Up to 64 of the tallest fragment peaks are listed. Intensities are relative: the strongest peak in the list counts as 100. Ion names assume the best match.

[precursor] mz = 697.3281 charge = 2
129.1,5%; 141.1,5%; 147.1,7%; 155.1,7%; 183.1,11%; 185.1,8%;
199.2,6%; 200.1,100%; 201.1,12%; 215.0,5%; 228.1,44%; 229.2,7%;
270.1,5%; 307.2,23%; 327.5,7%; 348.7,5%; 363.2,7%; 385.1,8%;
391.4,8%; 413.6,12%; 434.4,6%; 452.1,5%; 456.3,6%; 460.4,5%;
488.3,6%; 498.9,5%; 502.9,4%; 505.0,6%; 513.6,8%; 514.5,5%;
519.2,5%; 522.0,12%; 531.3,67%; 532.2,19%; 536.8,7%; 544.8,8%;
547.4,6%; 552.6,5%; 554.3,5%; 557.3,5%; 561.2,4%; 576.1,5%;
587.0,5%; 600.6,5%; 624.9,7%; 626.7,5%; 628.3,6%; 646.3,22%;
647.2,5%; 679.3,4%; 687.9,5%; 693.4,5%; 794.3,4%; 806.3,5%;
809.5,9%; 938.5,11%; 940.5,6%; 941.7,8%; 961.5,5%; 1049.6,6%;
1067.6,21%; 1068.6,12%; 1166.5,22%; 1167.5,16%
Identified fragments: [(147.1, "y1 +K"), (363.2, "y3 +TD"), (434.4, "y4 +A"), (531.3, "y5 +P"), (646.3, "y6 +D"), (809.5, "y7 +Y"), (938.5, "y8 +E"), (1067.6, "y9 +E"), (1166.5, "y10 +V"), (228.1, "b2 +NI"), (456.3, "b4 +VE"), (129.1, "y1-H2O"), (628.3, "y6-H2O"), (1049.6, "y9-H2O"), (200.1, "a2"), (557.3, "a5"), (532.2, "y5 isotope"), (647.2, "y6 isotope"), (1068.6, "y9 isotope"), (1167.5, "y10 isotope")]
Putative IDs:
1) NIVEEYDPATDK (prob. 99%)
Mods: none | Formula: C60H92N14O24 | Error: +0.5 ppm | Matched intensity: 57% | Bonds covered: 9 of 11 | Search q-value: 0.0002 | Protein's organism: Ruminiclostridium cellulolyticum | Neutral mass: 1392.642 Da | Order not shown by the fragments: N1-I2, T10-D11

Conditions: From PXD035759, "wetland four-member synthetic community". A four-species synthetic wetland community (cellulolytic fermenter, sulfate reducer, hydrogenotrophic and acetoclastic methanogens) was grown on cellulose for 7 days, with or without daily sulfate addition, to study cross-feeding and the response to sulfate intrusion. The sample: organism: Ruminiclostridium cellulolyticum + Desulfovibrio vulgaris + Methanospirillum hungatei + Methanosaeta concilii; strain: H10 + Hildenborough + JF-1 + GP6; material: cells (quad-culture cell pellet); medium: modified VM medium with 10 g/L cellulose. Digestion of the proteins employed trypsin. Fragmentation was carried out by HCD, with LTQ Orbitrap Elite as the instrument. Fragment tolerance: 0.5 m/z.